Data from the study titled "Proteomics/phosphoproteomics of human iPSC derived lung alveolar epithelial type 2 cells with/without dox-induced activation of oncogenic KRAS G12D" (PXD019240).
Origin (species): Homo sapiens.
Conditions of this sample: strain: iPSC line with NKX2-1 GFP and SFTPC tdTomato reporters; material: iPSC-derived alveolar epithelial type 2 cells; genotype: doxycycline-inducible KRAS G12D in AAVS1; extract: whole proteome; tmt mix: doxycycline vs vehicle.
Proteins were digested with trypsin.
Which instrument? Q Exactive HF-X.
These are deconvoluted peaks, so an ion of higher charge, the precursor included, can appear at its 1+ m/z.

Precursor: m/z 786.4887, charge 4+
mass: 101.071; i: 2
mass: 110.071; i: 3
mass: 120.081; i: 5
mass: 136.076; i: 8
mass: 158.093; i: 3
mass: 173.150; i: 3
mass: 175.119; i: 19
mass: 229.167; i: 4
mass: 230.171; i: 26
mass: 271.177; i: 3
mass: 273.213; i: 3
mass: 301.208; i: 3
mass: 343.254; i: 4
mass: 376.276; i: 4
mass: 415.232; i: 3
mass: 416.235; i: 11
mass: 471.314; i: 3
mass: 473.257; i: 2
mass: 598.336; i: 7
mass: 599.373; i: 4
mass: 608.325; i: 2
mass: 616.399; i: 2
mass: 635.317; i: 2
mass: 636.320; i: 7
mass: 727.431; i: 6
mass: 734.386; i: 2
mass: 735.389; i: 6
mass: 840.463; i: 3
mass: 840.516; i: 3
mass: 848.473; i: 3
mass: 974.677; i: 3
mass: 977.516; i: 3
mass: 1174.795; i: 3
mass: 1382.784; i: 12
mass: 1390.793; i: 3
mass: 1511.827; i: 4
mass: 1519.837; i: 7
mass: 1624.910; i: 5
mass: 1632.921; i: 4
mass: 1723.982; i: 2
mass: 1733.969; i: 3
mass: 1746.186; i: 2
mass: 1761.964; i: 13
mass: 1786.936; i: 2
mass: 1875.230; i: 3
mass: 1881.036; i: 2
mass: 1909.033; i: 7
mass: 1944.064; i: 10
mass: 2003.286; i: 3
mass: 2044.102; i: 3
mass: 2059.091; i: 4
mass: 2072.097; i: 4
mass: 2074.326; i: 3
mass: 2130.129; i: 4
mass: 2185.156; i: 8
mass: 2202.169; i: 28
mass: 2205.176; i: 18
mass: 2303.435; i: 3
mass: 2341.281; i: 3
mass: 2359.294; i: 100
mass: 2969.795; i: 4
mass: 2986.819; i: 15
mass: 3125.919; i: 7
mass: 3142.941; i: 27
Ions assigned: p (3142.94), whole tag (230.17), b4 (727.43), b3 (599.37), y1 (376.28), b1 (343.25), y7 (1174.80), y15 (2303.44), b2 (471.31), y5 (974.68), y11 (1875.23), b5 (840.52), y12 (2003.29), y13 (2074.33), Imm-Q (101.07), y10 (1746.19)
Proposed peptide: (+229.16)-LQQQLTQAQETLK(+229.16)SLGALK(+229.16)K(+229.16), 90%
Modifications: a TMT 6/10/11-plex tag on the N-terminus, a TMT 6/10/11-plex tag on K13, a TMT 6/10/11-plex tag on K19 and a TMT 6/10/11-plex tag on K20
Theoretical neutral mass: 3141.9261 Da
Mass error: -0.1 ppm
Intensity explained: 21%
Protein match: Transducin beta-like protein 2 (TBL2, Q9Y4P3)
Location: 428-447